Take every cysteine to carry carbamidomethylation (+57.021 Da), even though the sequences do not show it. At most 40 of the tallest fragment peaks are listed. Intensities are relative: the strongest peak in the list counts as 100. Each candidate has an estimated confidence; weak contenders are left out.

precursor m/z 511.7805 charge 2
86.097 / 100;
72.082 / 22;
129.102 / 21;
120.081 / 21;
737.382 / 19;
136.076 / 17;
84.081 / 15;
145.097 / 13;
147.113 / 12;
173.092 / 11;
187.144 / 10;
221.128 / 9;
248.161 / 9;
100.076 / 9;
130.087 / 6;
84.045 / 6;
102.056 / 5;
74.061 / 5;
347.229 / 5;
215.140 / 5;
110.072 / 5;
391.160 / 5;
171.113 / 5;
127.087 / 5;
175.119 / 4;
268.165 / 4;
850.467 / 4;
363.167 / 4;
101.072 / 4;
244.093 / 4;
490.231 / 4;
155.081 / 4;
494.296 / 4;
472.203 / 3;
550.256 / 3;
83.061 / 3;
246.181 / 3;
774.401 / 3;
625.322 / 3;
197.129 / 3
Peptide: ATIGADFVTK
Confidence: 0.99
Modifications: none; Molecular formula: C46H75N11O15; Neutral mass: 1021.546 Da; Stretches of unproven order: A1-T2, G4-D6
Fragment ions:
147.113  y1
248.161  y2
347.229  y3
494.296  y4
737.382  y7
850.467  y8
173.092  b2
129.102  y1-18
130.087  y1-17
155.081  b2-18
268.165  b3-18
145.097  a2
171.113  IG internal
187.144  TI-28 internal
197.129  TI-18 internal
215.140  TI internal
244.093  GAD internal
391.160  GADF internal
72.082  V immonium
74.061  T immonium
84.081  K-17 immonium
86.097  L/I immonium
120.081  F immonium

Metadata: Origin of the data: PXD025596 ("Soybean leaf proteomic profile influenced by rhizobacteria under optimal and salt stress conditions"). The sample was prepared from Glycine max. Sample details: material: leaf; setting: growth chamber, vermiculite; time: 28 days after planting. Protein cleavage by trypsin. What were the spectra measured on? Q Exactive HF.